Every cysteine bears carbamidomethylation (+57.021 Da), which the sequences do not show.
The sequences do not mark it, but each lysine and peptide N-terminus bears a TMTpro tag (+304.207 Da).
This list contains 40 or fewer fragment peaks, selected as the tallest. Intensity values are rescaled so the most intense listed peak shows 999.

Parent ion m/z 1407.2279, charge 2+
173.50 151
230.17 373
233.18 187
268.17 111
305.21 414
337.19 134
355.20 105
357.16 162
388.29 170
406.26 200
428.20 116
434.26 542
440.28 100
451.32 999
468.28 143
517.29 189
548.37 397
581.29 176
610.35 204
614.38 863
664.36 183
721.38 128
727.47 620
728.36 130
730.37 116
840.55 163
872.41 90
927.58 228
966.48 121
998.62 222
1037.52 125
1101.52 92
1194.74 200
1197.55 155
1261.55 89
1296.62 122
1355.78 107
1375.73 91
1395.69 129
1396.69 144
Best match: EM(ox)FGSGTACVVCPVASILYK
Match confidence: confident, 99%
Modifications: oxidation on M2
Precursor mass error: -1.6 ppm
Share of listed intensity explained: 77%
Backbone bonds with an ion: 13 of 19
Measured neutral mass: 2812.441 Da
Interpreted peaks: 268.17 (int PVA), 305.21 (intact tag), 355.20 (int PVAS), 357.16 (int VCP), 406.26 (a1), 428.20 (int CPVA), 434.26 (b1), 451.32 (y1), 468.28 (int PVASI), 517.29 (b2-CH4SO), 581.29 (b2), 614.38 (y2), 664.36 (b3-CH4SO), 721.38 (b4-CH4SO), 727.47 (y3), 728.36 (b3), 840.55 (y4), 872.41 (b5), 927.58 (y5), 966.48 (b7-CH4SO), 998.62 (y6), 1037.52 (b8-CH4SO), 1101.52 (b8), 1194.74 (y8), 1197.55 (b9-CH4SO), 1261.55 (b9), 1296.62 (b10-CH4SO), 1395.69 (b11-CH4SO), 1396.69 (b11-CH4SO 13C)

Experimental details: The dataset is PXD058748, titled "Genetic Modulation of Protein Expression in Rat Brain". The biological source of the sample is Rattus norvegicus. The sample: material: whole brain. Enzyme: trypsin. Peptides were fragmented with HCD and the spectra were recorded on Orbitrap Fusion.